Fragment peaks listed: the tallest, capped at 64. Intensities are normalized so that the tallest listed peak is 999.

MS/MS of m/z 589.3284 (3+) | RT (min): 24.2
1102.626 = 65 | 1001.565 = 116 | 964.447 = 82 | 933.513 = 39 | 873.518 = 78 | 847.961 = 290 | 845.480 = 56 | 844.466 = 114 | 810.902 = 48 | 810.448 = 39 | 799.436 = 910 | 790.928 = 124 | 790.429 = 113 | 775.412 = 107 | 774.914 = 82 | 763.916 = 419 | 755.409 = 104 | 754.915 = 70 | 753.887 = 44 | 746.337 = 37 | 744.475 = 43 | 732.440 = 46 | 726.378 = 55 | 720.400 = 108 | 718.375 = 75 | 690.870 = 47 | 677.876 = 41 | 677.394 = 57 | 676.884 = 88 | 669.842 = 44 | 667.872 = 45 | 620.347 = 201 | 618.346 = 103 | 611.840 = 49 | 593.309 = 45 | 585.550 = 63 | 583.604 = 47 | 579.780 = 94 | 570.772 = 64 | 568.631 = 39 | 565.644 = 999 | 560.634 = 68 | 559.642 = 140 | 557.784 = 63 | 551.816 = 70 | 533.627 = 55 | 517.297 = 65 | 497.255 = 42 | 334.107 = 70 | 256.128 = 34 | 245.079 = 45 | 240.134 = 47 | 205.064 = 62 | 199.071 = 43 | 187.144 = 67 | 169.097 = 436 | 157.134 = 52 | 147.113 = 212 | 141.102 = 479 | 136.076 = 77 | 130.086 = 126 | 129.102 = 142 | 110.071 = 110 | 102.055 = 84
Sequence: APASSLHTQEAGRSLIK, probability 90%
Formula: C75H128N24O25; Calculated mass: 1764.9482 Da; Cleavages seen: 13 of 16; Protein match: Supervillin (SVIL, O95425); Residues: 1155-1171; Organism: Homo sapiens; Measured neutral mass: 1764.963 Da; Order not fixed by the main ion series: A11-S14
Fragment ions:
102.055 → imm(E)
110.071 → imm(H)
129.102 → y1-H2O+
130.086 → y1-NH3+
141.102 → a2+
147.113 → y1+
169.097 → b2+
187.144 → y3++
240.134 → b3+
256.128 → internal PAS
551.816 → y10++
565.644 → y16+++
620.347 → y11++
667.872 → y12-H2O++
676.884 → y12++
720.400 → y13++
744.475 → y7+
753.887 → b15++
754.915 → y14-H2O++
755.409 → y14-NH3++
763.916 → y14++
790.429 → y15-H2O++
790.928 → y15-NH3++
799.436 → y15++
847.961 → y16++
873.518 → y8+
1001.565 → y9+
1102.626 → y10+

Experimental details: The biological source of the sample is Homo sapiens. Cleavage enzyme: trypsin. Fragmentation: HCD.